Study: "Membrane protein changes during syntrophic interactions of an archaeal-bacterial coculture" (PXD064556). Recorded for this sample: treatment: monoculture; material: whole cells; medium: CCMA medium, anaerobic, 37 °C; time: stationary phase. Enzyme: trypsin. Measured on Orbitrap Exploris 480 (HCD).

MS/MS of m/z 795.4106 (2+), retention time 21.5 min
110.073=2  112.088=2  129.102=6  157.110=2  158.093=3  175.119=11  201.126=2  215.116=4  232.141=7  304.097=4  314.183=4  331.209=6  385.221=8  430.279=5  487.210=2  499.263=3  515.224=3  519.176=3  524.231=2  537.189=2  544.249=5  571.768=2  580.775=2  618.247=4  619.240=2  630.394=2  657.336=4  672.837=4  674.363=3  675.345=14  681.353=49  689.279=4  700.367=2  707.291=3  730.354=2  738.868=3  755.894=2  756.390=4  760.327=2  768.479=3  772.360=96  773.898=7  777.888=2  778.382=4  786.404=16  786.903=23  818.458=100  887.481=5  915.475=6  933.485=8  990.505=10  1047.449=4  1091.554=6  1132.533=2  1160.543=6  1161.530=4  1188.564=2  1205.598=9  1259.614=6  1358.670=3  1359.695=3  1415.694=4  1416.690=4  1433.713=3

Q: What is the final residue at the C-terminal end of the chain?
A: Arginine, R.

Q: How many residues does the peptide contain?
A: A total of 15 residues.

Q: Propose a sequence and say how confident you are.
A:
* LDRNTGN[Deamidated]GMSIVVGR | near certain, 99%

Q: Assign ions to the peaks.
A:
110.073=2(unassigned)  112.088=2(immonium R-NH3)  129.102=6(unassigned)  157.110=2(y1-H2O)  158.093=3(y1-NH3)  175.119=11(y1)  201.126=2(a2)  215.116=4(y2-NH3)  232.141=7(y2)  304.097=4(int(N[Deamidated]GM))  314.183=4(y3-NH3)  331.209=6(y3)  385.221=8(b3)  430.279=5(y4)  487.210=2(unassigned)  499.263=3(b4)  515.224=3(b10-H2O²⁺)  519.176=3(unassigned)  524.231=2(b10²⁺)  537.189=2(unassigned)  544.249=5(unassigned)  571.768=2(b11-H2O²⁺)  580.775=2(b11²⁺)  618.247=4(unassigned)  619.240=2(unassigned)  630.394=2(y6)  657.336=4(b6)  672.837=4(y13-NH3²⁺)  674.363=3(unassigned)  675.345=14(unassigned)  681.353=49(y13²⁺)  689.279=4(unassigned)  700.367=2(unassigned)  707.291=3(unassigned)  730.354=2(y14-NH3²⁺)  738.868=3(y14²⁺)  755.894=2(unassigned)  756.390=4(unassigned)  760.327=2(unassigned)  768.479=3(unassigned)  772.360=96(b7)  773.898=7(unassigned)  777.888=2(unassigned)  778.382=4(unassigned)  786.404=16(p-H2O²⁺)  786.903=23(p-NH3²⁺)  818.458=100(y8)  887.481=5(unassigned)  915.475=6(y9-H2O)  933.485=8(y9)  990.505=10(y10)  1047.449=4(b10)  1091.554=6(y11)  1132.533=2(unassigned)  1160.543=6(b11)  1161.530=4(unassigned)  1188.564=2(y12-NH3)  1205.598=9(y12)  1259.614=6(b12)  1358.670=3(b13)  1359.695=3(unassigned)  1415.694=4(b14)  1416.690=4(b14 isotope)  1433.713=3(unassigned)

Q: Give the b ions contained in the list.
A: b3, b4, b6, b7, b10, b11, b12, b13 and b14.

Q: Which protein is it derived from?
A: Aspartate-semialdehyde dehydrogenase (asd, Q6LXG0, Methanococcus maripaludis), residues 296 to 310.

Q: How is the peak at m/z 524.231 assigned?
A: It is b10²⁺ at m/z 524.231: the first 10 residues (LDRNTGNGMS), charge 2+.

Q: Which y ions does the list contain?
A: y1, y2, y3, y4, y6, y8, y9, y10, y11, y12, y13 and y14.